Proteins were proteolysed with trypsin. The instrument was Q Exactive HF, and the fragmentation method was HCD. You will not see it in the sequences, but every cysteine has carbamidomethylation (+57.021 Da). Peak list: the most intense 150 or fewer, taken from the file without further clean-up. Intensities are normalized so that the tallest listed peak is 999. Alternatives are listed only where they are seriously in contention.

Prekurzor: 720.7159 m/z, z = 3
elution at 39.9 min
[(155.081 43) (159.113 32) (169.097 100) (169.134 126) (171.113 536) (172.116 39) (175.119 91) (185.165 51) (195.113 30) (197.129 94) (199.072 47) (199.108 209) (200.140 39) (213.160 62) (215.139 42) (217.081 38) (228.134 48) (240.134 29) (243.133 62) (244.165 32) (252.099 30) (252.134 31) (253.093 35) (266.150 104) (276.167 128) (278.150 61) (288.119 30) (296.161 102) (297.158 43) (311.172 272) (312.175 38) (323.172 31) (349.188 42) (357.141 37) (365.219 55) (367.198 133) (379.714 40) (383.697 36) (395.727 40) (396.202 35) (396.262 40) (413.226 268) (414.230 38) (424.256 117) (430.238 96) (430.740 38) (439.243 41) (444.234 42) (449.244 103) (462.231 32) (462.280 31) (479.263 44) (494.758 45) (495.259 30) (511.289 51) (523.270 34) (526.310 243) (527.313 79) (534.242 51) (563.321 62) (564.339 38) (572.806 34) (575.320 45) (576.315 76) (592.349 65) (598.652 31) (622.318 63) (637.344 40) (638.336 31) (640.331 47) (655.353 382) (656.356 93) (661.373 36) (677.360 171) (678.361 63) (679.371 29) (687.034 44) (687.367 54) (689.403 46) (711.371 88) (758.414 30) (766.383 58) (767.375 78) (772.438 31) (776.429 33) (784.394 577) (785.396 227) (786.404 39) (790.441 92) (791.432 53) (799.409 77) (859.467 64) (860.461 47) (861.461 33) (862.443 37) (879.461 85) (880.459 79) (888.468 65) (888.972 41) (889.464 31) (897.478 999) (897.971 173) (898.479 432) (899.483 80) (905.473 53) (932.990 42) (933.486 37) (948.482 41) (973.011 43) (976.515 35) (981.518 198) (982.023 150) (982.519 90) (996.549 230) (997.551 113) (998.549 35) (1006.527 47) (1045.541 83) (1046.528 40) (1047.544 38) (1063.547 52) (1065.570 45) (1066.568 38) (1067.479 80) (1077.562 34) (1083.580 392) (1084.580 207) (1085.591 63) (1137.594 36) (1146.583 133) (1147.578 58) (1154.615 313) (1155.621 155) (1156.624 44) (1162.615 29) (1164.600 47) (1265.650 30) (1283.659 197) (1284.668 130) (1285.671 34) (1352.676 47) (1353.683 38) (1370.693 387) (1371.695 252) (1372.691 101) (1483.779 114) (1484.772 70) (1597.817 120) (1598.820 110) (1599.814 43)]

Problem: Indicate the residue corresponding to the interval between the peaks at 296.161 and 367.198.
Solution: The gap is 71.037, which matches alanine (A), residue mass 71.037.

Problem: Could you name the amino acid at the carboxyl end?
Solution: The residue is arginine (R).

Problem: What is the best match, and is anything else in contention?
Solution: TPPAPVNLSEASVLEEIHTR, 99%

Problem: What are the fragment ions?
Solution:
- PA internal, 169.097
- PV-CO internal, 169.134
- a2, 171.113
- a2+i, 172.116
- y1, 175.119
- VL-CO internal, 185.165
- PP internal, 195.113
- PV internal, 197.129
- SE-H2O internal, 199.072
- b2, 199.108
- NL-CO internal, 200.140
- VL internal, 213.160
- LE-CO internal, 215.139
- SE internal, 217.081
- NL internal, 228.134
- LE internal, 243.133
- PPA internal, 266.150
- y2, 276.167
- b3-H2O, 278.150
- SEA internal, 288.119
- b3, 296.161
- PVN internal, 311.172
- PVN internal+i, 312.175
- b4-H2O, 349.188
- PAPV internal, 365.219
- b4, 367.198
- y6-H2O(2+), 383.697
- y3-NH3, 396.202
- y3, 413.226
- y3+i, 414.230
- PVNL internal, 424.256
- y7(2+), 449.244
- PAPVN internal, 479.263
- PVNLS internal, 511.289
- y4, 526.310
- y4+i, 527.313
- b6, 563.321
- PPAPVN internal, 576.315
- PAPVNL internal, 592.349
- y5-H2O, 637.344
- PVNLSE internal, 640.331
- y5, 655.353
- y5+i, 656.356
- b7, 677.360
- b7+i, 678.361
- y19(3+), 687.034
- y19(3+)+i, 687.367
- y6-H2O, 766.383
- y6-NH3, 767.375
- b8-H2O, 772.438
- y6, 784.394
- y6+i, 785.396
- y6+2i, 786.404
- b8, 790.441
- y14(2+), 799.409
- b9-H2O, 859.467
- y7-H2O, 879.461
- y7-H2O+i, 880.459
- y16-H2O(2+), 888.468
- y16-H2O(2+)+i, 888.972
- y7, 897.478
- y7+i, 898.479
- y7+2i, 899.483
- y17(2+), 932.990
- y17(2+)+i, 933.486
- y18-NH3(2+), 973.011
- y18(2+), 981.518
- y18(2+)+i, 982.023
- y18(2+)+2i, 982.519
- y8, 996.549
- y8+i, 997.551
- y8+2i, 998.549
- b10, 1006.527
- y9-H2O, 1065.570
- y9-H2O+i, 1066.568
- b11, 1077.562
- y9, 1083.580
- y9+i, 1084.580
- y9+2i, 1085.591
- y10-NH3, 1137.594
- b12-H2O, 1146.583
- b12-H2O+i, 1147.578
- y10, 1154.615
- y10+i, 1155.621
- y10+2i, 1156.624
- b12, 1164.600
- y11-H2O, 1265.650
- y11, 1283.659
- y11+i, 1284.668
- y11+2i, 1285.671
- y12-H2O, 1352.676
- y12-H2O+i, 1353.683
- y12, 1370.693
- y12+i, 1371.695
- y12+2i, 1372.691
- y13, 1483.779
- y13+i, 1484.772
- y14, 1597.817
- y14+i, 1598.820
- y14+2i, 1599.814